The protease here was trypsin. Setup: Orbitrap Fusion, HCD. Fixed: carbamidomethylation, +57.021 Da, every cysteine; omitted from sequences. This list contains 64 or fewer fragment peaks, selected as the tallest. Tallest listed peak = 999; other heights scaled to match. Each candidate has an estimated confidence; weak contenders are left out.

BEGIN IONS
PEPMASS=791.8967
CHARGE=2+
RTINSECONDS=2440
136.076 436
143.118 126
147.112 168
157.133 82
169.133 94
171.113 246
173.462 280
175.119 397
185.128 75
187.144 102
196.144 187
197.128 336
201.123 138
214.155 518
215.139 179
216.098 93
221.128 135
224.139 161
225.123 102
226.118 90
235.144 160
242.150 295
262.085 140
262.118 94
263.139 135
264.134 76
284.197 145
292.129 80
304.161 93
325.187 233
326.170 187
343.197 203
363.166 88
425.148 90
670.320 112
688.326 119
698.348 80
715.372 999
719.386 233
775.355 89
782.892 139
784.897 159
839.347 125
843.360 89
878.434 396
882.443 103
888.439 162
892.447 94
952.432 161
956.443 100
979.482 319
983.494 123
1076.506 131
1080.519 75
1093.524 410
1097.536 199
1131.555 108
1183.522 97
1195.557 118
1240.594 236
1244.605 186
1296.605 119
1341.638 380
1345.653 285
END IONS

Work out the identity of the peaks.
y1 = 175.119, y2 = 304.161, y6 = 715.372, y7 = 878.434, y8 = 979.482, y9 = 1093.524, y10 = 1240.594, y11 = 1341.638, b2 = 242.150, b3 = 343.197, y6-NH3 = 698.348, y9-NH3 = 1076.506, b2-H2O = 224.139, b2-NH3 = 225.123, b3-H2O = 325.187, b3-NH3 = 326.170, b6-NH3 = 688.326, a2 = 214.155, parent-H2O++ = 782.892, int(LT-CO) = 187.144, int(LT-H2O) = 197.128, int(LT) = 215.139, int(NT) = 216.098, int(FN) = 262.118, int(TFN) = 363.166, imm. Y = 136.076

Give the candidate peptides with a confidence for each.
QLTFNTYPTNVER
Probability correct: 99%
Likely also present: VALTGSVLSNNAM(ox)MR [z=2] - b2 = 171.113, b3 = 284.197, y7 = 839.347, y8 = 952.432, y11 = 1195.557, y12 = 1296.605